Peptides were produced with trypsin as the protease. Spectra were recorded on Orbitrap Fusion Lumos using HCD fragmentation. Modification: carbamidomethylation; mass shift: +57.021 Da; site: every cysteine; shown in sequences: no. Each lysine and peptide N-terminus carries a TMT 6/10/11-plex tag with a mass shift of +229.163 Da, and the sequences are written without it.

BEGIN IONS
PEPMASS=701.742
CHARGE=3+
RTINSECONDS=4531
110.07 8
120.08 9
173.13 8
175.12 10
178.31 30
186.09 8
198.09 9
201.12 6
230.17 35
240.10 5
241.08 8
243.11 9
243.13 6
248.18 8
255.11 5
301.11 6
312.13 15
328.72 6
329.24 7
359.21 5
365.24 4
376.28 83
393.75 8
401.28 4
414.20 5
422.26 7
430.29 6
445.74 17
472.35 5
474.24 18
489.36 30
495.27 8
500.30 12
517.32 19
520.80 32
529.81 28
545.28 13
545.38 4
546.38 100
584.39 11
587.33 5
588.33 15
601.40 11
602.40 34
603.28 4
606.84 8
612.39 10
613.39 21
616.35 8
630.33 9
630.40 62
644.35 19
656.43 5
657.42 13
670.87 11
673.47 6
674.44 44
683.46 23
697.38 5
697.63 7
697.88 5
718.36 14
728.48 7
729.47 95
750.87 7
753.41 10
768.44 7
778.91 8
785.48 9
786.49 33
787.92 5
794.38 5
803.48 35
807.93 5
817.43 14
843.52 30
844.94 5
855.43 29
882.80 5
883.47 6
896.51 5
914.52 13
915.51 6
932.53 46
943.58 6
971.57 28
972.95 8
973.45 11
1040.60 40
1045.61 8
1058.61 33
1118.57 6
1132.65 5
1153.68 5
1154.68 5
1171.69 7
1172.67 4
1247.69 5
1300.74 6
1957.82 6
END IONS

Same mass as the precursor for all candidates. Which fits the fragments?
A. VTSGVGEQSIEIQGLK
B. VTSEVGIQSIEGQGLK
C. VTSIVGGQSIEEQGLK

Choice C (VTSIVGGQSIEEQGLK).

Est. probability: 0.99
Ions assigned: [(376.28, "y1 +K"), (489.36, "y2 +L"), (546.38, "y3 +G"), (674.44, "y4 +Q"), (803.48, "y5 +E"), (932.53, "y6 +E"), (1045.61, "y7 +I"), (1132.65, "y8 +S"), (329.24, "b1 +V"), (430.29, "b2 +T"), (517.32, "b3 +S"), (630.40, "b4 +I"), (729.47, "b5 +V"), (786.49, "b6 +G"), (843.52, "b7 +G"), (971.57, "b8 +Q"), (1058.61, "b9 +S"), (1171.69, "b10 +I"), (1300.74, "b11 +E"), (656.43, "y4-18"), (657.42, "y4-17"), (785.48, "y5-18"), (914.52, "y6-18"), (915.51, "y6-17"), (612.39, "b4-18"), (1040.60, "b9-18"), (1153.68, "b10-18"), (943.58, "a8"), (173.13, "int SI-28"), (186.09, "int GQ"), (201.12, "int SI"), (243.11, "int GGQ"), (243.13, "int IE"), (230.17, "whole tag"), (1154.68, "b10-18 isotope")]